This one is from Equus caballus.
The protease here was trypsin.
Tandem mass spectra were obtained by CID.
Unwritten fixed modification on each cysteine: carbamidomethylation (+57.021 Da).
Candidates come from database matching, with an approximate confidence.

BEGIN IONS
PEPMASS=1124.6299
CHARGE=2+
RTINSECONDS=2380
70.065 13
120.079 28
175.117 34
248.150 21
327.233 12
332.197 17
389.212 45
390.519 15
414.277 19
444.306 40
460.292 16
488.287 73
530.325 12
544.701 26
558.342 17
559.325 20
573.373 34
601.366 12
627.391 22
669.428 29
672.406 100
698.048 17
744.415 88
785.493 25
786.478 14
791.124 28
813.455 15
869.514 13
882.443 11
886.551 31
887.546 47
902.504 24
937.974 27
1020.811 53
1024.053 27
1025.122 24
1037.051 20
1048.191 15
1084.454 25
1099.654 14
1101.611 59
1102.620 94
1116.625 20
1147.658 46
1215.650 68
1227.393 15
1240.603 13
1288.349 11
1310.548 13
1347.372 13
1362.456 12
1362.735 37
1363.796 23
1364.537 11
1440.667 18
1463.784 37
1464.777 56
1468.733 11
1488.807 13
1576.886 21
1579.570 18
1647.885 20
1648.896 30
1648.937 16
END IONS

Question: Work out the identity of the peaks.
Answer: 175.117 = y_1 | 558.342 = y_5 | 744.415 = y_6 | 1101.611 = y_9 | 1215.650 = y_10 | 1362.735 = y_11 | 1463.784 = y_12 | 1576.886 = y_13 | 1647.885 = y_14 | 389.212 = b_4 | 488.287 = b_5 | 601.366 = b_6 | 672.406 = b_7 | 785.493 = b_8 | 886.551 = b_9 | 1147.658 = b_11 | 460.292 = a_5 | 573.373 = a_6 | 70.065 = immonium P | 120.079 = immonium F | 1464.777 = y_12 13C | 1648.896 = y_14 13C

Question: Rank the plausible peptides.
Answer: {"FVAAVLAITFNPLFWNVVAR": "very strong, 99%"}

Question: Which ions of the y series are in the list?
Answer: y1, y5, y6, y9, y10, y11, y12, y13 and y14.

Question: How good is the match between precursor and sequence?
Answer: The deviation from the calculated m/z of 1124.6357 is -5.1 ppm.